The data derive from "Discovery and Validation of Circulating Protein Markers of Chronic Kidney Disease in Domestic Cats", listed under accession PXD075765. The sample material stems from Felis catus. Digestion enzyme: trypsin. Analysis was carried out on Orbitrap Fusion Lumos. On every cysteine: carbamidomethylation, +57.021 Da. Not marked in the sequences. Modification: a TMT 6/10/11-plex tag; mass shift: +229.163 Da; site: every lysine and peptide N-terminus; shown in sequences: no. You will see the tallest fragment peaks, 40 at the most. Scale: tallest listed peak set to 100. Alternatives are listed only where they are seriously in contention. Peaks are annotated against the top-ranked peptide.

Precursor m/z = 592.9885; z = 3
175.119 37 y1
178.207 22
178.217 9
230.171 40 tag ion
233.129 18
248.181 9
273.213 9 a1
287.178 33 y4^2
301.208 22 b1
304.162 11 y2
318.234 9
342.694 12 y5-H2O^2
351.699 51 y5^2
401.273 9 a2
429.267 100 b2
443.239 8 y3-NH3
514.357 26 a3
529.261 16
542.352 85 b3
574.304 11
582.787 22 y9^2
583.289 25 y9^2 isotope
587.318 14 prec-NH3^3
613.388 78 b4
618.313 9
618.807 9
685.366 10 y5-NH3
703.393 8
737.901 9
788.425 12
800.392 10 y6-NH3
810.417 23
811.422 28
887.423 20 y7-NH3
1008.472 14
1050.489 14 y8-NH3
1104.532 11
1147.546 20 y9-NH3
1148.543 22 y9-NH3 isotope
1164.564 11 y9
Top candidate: AQLAPYSDELRER [very high, 99%]
PTMs: only the fixed ones; Molecular formula: C74[13C]4H126N21[15N]O25; Calculated monoisotopic mass: 1775.9369 Da; Precursor error: +3.8 ppm; Intensity explained: 76%; Backbone bonds with an ion: 8 of 12; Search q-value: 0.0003; Measured neutral mass: 1775.944 Da; Order taken from the database: P5-D8, L10-R11